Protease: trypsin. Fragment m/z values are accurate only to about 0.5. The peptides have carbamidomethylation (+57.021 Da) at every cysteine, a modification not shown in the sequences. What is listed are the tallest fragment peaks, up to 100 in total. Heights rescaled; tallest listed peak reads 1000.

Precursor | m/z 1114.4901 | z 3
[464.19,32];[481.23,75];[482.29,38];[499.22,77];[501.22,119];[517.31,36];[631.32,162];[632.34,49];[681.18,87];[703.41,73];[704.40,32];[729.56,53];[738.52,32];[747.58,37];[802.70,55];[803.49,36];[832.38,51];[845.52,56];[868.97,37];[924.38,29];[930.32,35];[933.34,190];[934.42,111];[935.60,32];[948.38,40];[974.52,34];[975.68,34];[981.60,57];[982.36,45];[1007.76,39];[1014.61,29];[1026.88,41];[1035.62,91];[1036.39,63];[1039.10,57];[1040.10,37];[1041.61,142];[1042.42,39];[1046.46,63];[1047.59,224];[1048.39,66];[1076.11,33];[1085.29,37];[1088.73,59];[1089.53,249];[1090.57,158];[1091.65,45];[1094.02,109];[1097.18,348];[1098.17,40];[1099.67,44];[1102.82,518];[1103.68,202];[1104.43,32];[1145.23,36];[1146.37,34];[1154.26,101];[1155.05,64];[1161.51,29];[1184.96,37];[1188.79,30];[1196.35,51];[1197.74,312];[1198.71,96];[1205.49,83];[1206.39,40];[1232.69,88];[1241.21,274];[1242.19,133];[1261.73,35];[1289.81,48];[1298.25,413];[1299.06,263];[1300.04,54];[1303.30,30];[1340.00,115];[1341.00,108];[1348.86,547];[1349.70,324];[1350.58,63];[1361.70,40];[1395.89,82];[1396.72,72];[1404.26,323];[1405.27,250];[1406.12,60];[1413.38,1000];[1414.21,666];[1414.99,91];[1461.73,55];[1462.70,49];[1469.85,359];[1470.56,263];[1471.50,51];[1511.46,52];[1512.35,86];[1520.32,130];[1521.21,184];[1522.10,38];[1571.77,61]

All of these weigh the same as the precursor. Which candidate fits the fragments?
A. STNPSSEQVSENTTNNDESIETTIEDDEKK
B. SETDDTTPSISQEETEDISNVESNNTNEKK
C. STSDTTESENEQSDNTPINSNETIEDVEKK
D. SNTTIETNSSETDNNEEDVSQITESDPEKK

D, that is, SNTTIETNSSETDNNEEDVSQITESDPEKK. The matched b and y ions number 11 for A, 8 for B, 8 for C and 26 for D.

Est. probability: 99%
Explained peaks: 499.22 b5-H2O, 501.22 y4, 517.31 b5, 631.32 y11++, 681.18 y12++, 703.41 y6, 704.40 y6 iso1, 832.38 y7, 924.38 y16++, 933.34 y8, 934.42 y8 iso1, 948.38 b9, 981.60 y17++, 1035.62 b10, 1039.10 y18++, 1046.46 y9, 1047.59 y28+++, 1089.53 y19++, 1154.26 y20++, 1197.74 y21++, 1205.49 b22++, 1241.21 y22++, 1261.73 y11, 1298.25 y23++, 1348.86 y24++, 1404.26 y25-H2O++, 1413.38 y25++, 1469.85 y26++ or b27++, 1520.32 y27++